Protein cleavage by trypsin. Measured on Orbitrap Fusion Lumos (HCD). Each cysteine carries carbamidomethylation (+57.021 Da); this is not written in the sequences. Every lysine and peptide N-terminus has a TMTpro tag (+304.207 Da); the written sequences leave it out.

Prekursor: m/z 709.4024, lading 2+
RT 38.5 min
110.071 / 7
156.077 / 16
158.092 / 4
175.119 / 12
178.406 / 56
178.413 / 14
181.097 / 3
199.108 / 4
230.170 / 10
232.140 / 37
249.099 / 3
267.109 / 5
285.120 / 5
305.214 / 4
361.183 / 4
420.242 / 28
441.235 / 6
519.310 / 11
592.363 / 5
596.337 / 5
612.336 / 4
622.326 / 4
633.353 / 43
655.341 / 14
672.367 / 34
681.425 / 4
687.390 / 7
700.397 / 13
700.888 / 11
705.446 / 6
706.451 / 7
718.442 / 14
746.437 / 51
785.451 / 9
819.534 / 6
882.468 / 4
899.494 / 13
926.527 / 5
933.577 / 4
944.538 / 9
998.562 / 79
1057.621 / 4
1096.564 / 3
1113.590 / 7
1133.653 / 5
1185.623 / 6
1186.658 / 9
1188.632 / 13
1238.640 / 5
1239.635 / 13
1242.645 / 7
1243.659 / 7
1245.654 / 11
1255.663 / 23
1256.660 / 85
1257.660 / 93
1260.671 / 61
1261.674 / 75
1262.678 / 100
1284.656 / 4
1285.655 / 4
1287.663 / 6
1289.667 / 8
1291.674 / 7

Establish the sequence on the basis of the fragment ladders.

The precursor m/z of 709.4024 at charge 2+ translates to a neutral mass of 1416.790 Da.

y ions in order from the C-terminus, measured from water plus a proton (19.018):
y1 175.119: +156.101 = R
y2 232.140: +57.021 = G
y3 361.183: +129.043 = E
y? 672.367: +311.184 = a gap that this step does not resolve
y? 785.451: +113.084 = L/I
y? 899.494: +114.043 = N
y? 998.562: +99.068 = V
The whole peptide (MH+) lies 419.24 above the last y ion, matching D with the terminal +304.21

In the b series, reading runs from the N-terminus and begins at a proton (1.007):
b1 420.242: +419.235 = D with the terminal +304.21
b2 519.310: +99.068 = V
b3 633.353: +114.043 = N
b4 746.437: +113.084 = L/I
b6 944.538: +198.101 = a gap that may be P + T (this step gives no order)
b7 1057.621: +113.083 = L/I
b8 1186.658: +129.037 = E
Gap between the last b ion and the whole peptide (MH+, less water): 213.13 = a gap that may be G + R, or N + V (this step gives no order)

The steps fix DVNL<198.101>LEGR, where a mass stands for residues that they leave open. Read L as L or I.

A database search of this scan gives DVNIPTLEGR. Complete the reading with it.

198.101 Da is PT, whose residues add up to 198.100.
Peptide mass: 1416.790 Da (calculated).

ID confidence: firm
Peak annotations: {"158.09": "y1-NH3", "175.12": "y1", "232.14": "y2", "305.21": "cleaved tag", "361.18": "y3", "420.24": "b1", "441.24": "int(PTLE)", "519.31": "b2", "633.35": "b3", "655.34": "y6-NH3", "672.37": "y6", "700.40": "parent-H2O^2+", "700.89": "parent-NH3^2+", "718.44": "a4", "746.44": "b4", "785.45": "y7", "882.47": "y8-NH3", "899.49": "y8", "926.53": "b6-H2O", "944.54": "b6", "998.56": "y9", "1057.62": "b7", "1186.66": "b8"}